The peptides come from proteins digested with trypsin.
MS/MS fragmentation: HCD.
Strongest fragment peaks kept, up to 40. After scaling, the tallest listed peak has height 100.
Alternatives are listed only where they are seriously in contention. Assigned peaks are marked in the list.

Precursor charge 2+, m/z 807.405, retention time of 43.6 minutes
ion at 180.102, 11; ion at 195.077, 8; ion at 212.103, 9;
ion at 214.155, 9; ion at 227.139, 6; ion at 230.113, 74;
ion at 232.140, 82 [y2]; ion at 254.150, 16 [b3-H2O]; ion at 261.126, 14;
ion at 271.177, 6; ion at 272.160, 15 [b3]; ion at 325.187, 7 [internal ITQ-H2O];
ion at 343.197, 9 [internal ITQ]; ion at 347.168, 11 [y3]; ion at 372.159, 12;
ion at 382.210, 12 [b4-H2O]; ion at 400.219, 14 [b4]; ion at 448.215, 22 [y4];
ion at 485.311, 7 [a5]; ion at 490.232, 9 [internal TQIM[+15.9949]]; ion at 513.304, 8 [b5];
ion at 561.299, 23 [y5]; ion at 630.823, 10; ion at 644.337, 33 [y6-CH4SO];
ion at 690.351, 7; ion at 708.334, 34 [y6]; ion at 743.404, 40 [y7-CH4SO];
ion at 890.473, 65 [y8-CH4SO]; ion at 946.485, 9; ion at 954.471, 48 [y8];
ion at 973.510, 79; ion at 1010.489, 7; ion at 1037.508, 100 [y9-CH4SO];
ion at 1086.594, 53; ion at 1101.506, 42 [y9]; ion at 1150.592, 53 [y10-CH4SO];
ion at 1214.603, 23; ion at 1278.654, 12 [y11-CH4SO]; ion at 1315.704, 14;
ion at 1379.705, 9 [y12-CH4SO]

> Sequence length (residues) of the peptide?
Residues: 14.

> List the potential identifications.
GITQIM[+15.9949]FVM[+15.9949]ITDGR
Match probability: 99%

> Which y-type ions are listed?
y2, y3, y4, y5, y6, y8 and y9.

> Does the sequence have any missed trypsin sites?
Zero.

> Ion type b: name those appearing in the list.
b3, b4 and b5.

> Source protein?
Magnesium-chelatase 67 kDa subunit (bchD, Q93SW0), residues 525 to 538.